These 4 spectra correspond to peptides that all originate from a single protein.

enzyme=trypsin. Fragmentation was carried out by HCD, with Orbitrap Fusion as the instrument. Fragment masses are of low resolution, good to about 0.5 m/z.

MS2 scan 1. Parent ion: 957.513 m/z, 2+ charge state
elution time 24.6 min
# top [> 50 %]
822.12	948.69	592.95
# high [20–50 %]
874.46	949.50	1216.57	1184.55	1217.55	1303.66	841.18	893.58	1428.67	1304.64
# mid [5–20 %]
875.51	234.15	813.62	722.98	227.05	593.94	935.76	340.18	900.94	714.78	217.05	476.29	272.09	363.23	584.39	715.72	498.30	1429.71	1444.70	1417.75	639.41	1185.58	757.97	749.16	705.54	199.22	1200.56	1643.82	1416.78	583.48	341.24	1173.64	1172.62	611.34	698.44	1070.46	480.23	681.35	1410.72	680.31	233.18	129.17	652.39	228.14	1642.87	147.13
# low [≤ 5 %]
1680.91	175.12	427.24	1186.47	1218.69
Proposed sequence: LGTPELSPTERKELESK
Assignment confidence: 99%
Could also be: nothing close
Fragment matches: {"129.17": "y_1-H2O", "147.13": "y_1", "217.05": "y_2-NH3", "234.15": "y_2", "272.09": "b_3", "363.23": "y_3", "476.29": "y_4", "480.23": "b_5-H2O", "498.30": "b_5", "583.48": "a_6", "611.34": "b_6", "652.39": "y_11²⁺", "680.31": "b_7-H2O", "681.35": "b_7-NH3", "698.44": "b_7", "822.12": "y_14²⁺", "841.18": "b_15²⁺", "900.94": "y_16²⁺", "948.69": "precursor-H2O²⁺", "1216.57": "y_10", "1217.55": "y_10 13C", "1303.66": "y_11", "1304.64": "y_11 13C", "1410.72": "a_13", "1416.78": "y_12", "1642.87": "y_14", "1680.91": "b_15"}

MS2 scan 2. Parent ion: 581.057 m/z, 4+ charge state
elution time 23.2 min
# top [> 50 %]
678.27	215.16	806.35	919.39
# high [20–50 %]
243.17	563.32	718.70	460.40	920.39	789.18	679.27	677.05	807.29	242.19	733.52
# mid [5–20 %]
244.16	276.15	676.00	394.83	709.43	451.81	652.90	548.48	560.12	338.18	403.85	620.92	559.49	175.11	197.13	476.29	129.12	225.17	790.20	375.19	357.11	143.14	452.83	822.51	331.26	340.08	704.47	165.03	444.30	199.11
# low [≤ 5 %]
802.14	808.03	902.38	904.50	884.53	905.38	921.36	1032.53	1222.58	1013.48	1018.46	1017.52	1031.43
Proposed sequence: KIHNANPELTDGQIQAM[Oxidation]LRR
Assignment confidence: 99%
Could also be: nothing close
Fragment matches: {"175.11": "y_1", "225.17": "b_2-NH3", "242.19": "b_2", "331.26": "y_2", "444.30": "y_3", "476.29": "b_4-NH3", "560.12": "b_10²⁺", "652.90": "y_11²⁺", "678.27": "b_6", "679.27": "b_6 13C", "709.43": "y_12²⁺", "822.51": "y_14²⁺", "904.50": "b_8", "1013.48": "y_8-H2O", "1017.52": "b_9"}

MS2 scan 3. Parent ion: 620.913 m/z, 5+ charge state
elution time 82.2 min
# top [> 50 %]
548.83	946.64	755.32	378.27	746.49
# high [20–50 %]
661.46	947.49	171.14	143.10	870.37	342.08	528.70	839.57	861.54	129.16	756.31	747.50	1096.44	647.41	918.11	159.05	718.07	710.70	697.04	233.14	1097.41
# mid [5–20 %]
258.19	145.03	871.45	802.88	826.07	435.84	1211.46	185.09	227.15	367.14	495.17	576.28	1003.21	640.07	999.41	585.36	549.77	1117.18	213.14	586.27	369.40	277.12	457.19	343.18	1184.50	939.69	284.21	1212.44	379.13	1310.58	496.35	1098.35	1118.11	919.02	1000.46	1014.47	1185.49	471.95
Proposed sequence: IGLAEEIRHMFHVAWVDPEDPYKGYK
Assignment confidence: 99%
Could also be: nothing close
Fragment matches: {"143.10": "a_2", "159.05": "immonium W", "171.14": "b_2", "284.21": "b_3", "367.14": "y_3", "378.27": "y_6²⁺", "435.84": "y_7²⁺", "495.17": "y_4", "548.83": "y_9²⁺", "585.36": "a_6", "718.07": "b_12²⁺", "755.32": "y_6", "756.31": "y_6 13C", "802.88": "b_14²⁺", "870.37": "y_7", "871.45": "y_7 13C", "999.41": "y_8", "1000.46": "y_8 13C", "1003.21": "b_17²⁺", "1096.44": "y_9", "1097.41": "y_9 13C", "1211.46": "y_10", "1212.44": "y_10 13C", "1310.58": "y_11"}

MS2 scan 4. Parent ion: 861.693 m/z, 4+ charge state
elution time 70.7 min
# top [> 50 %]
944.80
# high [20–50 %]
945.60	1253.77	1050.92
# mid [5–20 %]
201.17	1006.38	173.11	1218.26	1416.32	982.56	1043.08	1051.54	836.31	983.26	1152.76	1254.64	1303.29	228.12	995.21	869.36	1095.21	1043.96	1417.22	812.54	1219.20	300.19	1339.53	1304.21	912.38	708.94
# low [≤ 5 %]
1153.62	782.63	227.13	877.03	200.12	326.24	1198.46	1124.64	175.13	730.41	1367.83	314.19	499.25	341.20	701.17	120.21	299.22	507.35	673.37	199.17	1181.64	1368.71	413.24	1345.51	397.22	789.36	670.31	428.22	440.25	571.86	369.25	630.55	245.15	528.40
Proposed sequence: SLVQANPEVAMDSIVHMTQHISPTQRAEVVR
Assignment confidence: 99%
Could also be: nothing close
Fragment matches: {"173.11": "a_2", "175.13": "y_1", "201.17": "b_2", "300.19": "b_3", "428.22": "b_4", "499.25": "b_5", "528.40": "y_9²⁺", "571.86": "y_10²⁺", "836.31": "y_22³⁺", "869.36": "y_23³⁺", "877.03": "y_15²⁺", "944.80": "y_25³⁺", "982.56": "y_26³⁺", "995.21": "y_17²⁺", "1006.38": "y_27³⁺", "1051.54": "y_18²⁺", "1095.21": "b_20²⁺ or y_19²⁺", "1124.64": "y_10-H2O", "1152.76": "y_20²⁺", "1218.26": "y_21²⁺", "1253.77": "y_22²⁺", "1303.29": "y_23²⁺", "1367.83": "y_24²⁺", "1416.32": "y_25²⁺"}

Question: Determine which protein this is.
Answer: Acetyl-CoA carboxylase 1 (Acaca, Q5SWU9).